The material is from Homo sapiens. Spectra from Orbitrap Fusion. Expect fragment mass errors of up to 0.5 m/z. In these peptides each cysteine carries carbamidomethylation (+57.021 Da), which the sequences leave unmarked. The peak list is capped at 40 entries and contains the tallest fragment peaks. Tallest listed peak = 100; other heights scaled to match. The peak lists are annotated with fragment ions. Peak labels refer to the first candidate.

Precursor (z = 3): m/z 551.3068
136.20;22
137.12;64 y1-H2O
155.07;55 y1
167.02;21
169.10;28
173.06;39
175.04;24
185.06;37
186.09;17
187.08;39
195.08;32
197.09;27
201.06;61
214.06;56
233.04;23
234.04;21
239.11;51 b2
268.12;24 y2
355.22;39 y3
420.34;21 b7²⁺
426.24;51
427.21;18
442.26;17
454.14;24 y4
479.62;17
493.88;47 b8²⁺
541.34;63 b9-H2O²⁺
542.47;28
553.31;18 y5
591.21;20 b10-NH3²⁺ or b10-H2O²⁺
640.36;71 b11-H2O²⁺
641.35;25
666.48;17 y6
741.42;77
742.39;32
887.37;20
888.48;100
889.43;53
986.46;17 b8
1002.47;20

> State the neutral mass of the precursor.
Taking the proton mass 1.00728 off the m/z and then multiplying by 3 gives 1650.899 Da.

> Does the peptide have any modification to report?
Yes. To report: a heavy SILAC label on K14.

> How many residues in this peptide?
14 residues.

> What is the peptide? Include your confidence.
{"THFTHSQFIVVSLK(+8)": "99%"}

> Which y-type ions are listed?
y1, y2, y3, y4, y5 and y6.